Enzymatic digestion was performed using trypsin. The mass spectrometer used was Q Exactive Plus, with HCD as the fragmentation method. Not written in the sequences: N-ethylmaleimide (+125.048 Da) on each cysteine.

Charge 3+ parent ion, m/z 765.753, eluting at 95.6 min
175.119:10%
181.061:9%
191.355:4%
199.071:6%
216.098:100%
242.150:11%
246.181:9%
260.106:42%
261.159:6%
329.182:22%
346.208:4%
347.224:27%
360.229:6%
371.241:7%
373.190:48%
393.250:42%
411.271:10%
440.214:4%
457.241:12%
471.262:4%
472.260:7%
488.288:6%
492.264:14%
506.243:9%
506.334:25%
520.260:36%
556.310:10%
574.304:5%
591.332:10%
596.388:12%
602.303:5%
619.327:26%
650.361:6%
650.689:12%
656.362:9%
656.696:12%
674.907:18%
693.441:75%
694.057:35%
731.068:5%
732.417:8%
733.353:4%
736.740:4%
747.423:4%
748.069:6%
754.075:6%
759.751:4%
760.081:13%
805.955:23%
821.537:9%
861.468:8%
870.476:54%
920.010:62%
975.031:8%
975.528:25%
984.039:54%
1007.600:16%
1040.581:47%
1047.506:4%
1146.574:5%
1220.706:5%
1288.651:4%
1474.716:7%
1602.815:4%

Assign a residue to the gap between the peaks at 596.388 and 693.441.
Observed difference: 97.053. Matching residue: proline (P). Residue mass: 97.053.

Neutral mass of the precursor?
From (m/z − 1.00728) × 3 we get 2294.237 Da.

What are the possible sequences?
#1 SQIQVEFDKNVGEKPPKPVR | confident

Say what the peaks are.
216.098 = b2, 693.441 = y6, 920.010 = y16^2, 870.476 = y15^2, 984.039 = y17^2, 1040.581 = y18^2, 694.057 = y18^3, 347.224 = y6^2, 975.528 = y17-17^2, 805.955 = y14^2, 329.182 = b3, 674.907 = y12^2, 1007.600 = y9, 760.081 = precursor-17^3, 656.696 = y17^3 13C, 457.241 = b4, 596.388 = y5, 242.150 = int. QI, 175.119 = y1, 411.271 = y7^2, 556.310 = b5, 656.362 = y17^3, 821.537 = y7, 861.468 = y15-18^2, 732.417 = y13^2, 975.031 = y17-18^2, 371.241 = y3, 1474.716 = b13, 199.071 = b2-17, 1220.706 = y11, 1602.815 = b14, 1288.651 = b11, 440.214 = b4-17, 759.751 = precursor-18^3, 736.740 = y19^3